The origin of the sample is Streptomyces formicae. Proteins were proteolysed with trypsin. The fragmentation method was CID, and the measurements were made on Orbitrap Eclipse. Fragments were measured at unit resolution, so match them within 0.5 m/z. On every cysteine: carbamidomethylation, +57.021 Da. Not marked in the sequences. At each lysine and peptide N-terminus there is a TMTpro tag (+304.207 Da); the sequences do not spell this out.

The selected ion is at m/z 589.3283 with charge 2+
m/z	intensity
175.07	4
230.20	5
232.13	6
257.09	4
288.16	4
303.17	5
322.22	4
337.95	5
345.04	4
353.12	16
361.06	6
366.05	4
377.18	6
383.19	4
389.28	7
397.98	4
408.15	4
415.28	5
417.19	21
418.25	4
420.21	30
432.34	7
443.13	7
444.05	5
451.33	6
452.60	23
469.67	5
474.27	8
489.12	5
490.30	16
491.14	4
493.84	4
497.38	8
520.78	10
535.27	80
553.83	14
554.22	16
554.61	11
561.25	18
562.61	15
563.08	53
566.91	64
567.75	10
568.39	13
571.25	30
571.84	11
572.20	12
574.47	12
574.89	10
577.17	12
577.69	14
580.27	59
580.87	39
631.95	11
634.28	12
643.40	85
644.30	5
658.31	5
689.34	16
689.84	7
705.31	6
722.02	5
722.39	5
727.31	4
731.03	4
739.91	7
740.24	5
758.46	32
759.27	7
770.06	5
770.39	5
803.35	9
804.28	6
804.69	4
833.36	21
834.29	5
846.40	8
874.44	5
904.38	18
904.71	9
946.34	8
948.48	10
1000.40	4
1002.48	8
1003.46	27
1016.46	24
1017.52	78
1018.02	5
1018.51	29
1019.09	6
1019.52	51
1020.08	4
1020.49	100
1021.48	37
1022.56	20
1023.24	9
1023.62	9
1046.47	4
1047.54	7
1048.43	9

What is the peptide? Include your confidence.
#1 DDVAQAVR | high, 99%

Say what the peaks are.
- y1, 175.07
- y2-NH3, 257.09
- b1, 420.21
- b2, 535.27
- precursor-H2O++, 580.27
- b3, 634.28
- y6, 643.40
- y6 isotope, 644.30
- b4, 705.31
- y7, 758.46
- y7 isotope, 759.27
- b5, 833.36
- b5 isotope, 834.29
- b6, 904.38
- b7, 1003.46

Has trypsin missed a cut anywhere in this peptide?
No, none.

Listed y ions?
y1, y6 and y7.

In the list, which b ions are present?
b1, b2, b3, b4, b5, b6 and b7.